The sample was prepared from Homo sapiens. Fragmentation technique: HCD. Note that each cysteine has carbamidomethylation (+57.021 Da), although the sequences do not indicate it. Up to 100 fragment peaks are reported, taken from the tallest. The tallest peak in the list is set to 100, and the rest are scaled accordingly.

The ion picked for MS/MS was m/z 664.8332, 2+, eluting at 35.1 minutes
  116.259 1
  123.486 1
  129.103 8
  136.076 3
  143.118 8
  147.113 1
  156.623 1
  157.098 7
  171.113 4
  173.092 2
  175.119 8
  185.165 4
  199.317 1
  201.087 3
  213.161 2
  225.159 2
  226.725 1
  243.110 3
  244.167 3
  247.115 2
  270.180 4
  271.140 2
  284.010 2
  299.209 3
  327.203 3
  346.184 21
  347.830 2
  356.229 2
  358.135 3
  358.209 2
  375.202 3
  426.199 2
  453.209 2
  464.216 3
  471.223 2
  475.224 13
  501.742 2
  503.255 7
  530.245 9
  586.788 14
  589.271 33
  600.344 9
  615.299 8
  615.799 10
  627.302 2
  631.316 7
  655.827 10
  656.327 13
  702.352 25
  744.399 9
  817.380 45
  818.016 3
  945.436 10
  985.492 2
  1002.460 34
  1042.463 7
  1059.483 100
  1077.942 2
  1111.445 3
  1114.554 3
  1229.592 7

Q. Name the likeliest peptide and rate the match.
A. VGIGGQDLNEGNR
Reliability: firm
Not ruled out: none

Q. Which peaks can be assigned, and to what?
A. 129.103: a2; 143.118: int. GI-CO; 157.098: b2; 171.113: int. GI; 175.119: y1; 243.110: int. GGQ; 270.180: b3; 299.209: a4; 327.203: b4; 346.184: y3; 358.135: int. GGQD; 464.216: y8-H2O++; 471.223: int. QDLN; 475.224: y4; 530.245: y10++; 586.788: y11++; 589.271: y5; 615.299: y12++; 615.799: y12++ M+1; 655.827: p-H2O++; 656.327: p-H2O++ M+1; 702.352: y6; 817.380: y7; 945.436: y8; 1002.460: y9; 1042.463: y10-NH3; 1059.483: y10; 1229.592: y12

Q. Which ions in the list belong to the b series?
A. b2, b3 and b4.

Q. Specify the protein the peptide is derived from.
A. Plastin-2 (LCP1, P13796), residues 476 to 488.

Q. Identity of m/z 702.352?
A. The ion y6 gives the peak at m/z 702.352; it corresponds to the last 6 residues (LNEGNR), charge 1+.

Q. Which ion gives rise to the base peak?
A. The annotation at m/z 1059.483 is y10, which stands for the last 10 residues (GGQDLNEGNR), charge 1+.